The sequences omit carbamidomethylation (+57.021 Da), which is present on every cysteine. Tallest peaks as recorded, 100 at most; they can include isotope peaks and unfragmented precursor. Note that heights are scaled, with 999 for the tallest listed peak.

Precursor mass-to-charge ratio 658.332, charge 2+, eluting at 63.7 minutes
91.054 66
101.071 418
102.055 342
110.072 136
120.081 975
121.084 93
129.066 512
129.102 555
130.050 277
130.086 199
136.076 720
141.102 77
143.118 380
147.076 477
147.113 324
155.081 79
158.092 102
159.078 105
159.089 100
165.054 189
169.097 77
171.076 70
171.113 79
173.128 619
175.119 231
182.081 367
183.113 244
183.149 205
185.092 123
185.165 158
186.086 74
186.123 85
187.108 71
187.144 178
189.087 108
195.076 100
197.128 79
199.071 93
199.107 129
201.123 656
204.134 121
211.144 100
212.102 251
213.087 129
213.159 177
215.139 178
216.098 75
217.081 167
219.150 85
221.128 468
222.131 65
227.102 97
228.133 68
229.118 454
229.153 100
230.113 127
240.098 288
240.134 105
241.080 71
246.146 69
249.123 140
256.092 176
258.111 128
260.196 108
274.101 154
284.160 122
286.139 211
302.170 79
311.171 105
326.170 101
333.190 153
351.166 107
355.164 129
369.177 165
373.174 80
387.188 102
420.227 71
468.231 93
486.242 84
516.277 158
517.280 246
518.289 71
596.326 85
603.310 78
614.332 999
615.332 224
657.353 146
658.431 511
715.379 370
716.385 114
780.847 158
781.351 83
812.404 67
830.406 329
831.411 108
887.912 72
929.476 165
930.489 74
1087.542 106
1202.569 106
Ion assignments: 147.113 -> y1, 260.196 -> y2, 420.227 -> y3, 517.280 -> y4, 614.332 -> y5, 715.379 -> y6, 830.406 -> y7, 929.476 -> y8, 1087.542 -> y10, 1202.569 -> y11, 229.118 -> b2, 286.139 -> b3, 387.188 -> b4, 129.102 -> y1-H2O, 130.086 -> y1-NH3, 369.177 -> b4-H2O, 201.123 -> a2, 256.092 -> internal DGT-H2O, 274.101 -> internal DGT, 373.174 -> internal DGTV, 615.332 -> y5 isotope, 716.385 -> y6 isotope, 831.411 -> y7 isotope
Likeliest peptide: IDGTVDTPPCLK (99%)
PTMs: only the fixed ones; Formula: C56H94N14O20S; Theoretical neutral mass: 1314.6490 Da; Bond coverage: 11 of 11; Protein match: Ryanodine receptor 3 isoform X1 (ryr3, A0A8M3ALN1); Neutral mass: 1314.649 Da

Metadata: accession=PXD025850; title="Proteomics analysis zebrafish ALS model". Source organism: Danio rerio. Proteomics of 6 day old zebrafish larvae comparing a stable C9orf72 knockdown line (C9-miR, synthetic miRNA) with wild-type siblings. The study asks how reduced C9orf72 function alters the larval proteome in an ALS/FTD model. The peptides result from digestion with trypsin. Acquisition instrument: Q Exactive.